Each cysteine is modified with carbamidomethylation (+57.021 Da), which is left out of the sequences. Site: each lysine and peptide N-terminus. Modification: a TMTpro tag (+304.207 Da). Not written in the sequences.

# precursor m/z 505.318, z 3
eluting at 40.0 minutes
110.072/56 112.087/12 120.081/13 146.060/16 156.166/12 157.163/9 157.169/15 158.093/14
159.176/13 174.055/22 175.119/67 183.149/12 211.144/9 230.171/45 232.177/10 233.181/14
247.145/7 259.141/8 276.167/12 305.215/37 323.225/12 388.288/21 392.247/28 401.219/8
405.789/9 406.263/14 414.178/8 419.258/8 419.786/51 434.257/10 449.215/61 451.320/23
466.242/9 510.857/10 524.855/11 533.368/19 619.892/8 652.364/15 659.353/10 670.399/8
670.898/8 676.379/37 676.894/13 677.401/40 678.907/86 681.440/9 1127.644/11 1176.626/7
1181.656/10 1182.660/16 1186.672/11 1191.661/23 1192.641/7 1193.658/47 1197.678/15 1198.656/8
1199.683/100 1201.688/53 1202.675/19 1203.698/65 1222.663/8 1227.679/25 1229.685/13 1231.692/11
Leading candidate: TKPIW[+3.9949]TR
Chance of being right: 0.90
PTMs: oxidation to kynurenine on W5 | Monoisotopic mass: 1512.9273 Da | Cleavages seen: 5 of 6 | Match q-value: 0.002 | Precursor neutral mass: 1512.932 Da | Residues the ladder does not order: P3-I4
Peak annotations:
  175.119 y1
  276.167 y2
  466.242 y3
  676.379 y5
  406.263 b1
  419.786 b2²⁺
  524.855 b4²⁺
  619.892 b5²⁺
  158.093 y1-NH3
  259.141 y2-NH3
  449.215 y3-NH3
  659.353 y5-NH3
  401.219 internal PIW[+3.9949]
  112.087 R-NH3 immonium
  305.215 intact tag

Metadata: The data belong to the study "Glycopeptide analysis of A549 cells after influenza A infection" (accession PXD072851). Host proteins cross-linked to influenza A haemagglutinin were knocked down by siRNA in A549 cells, and the effect on the host proteome and on haemagglutinin glycosylation after infection was measured. Full proteome and glycopeptide-enriched samples were TMT-labelled, pooled and pre-fractionated before LC-MS/MS; these runs are full-proteome fractions of one TMT set. Sample details: organism: Homo sapiens; influenza A virus; strain: A549; material: cells; fraction: F13. Protease used: trypsin. Note that fragmentation was by HCD.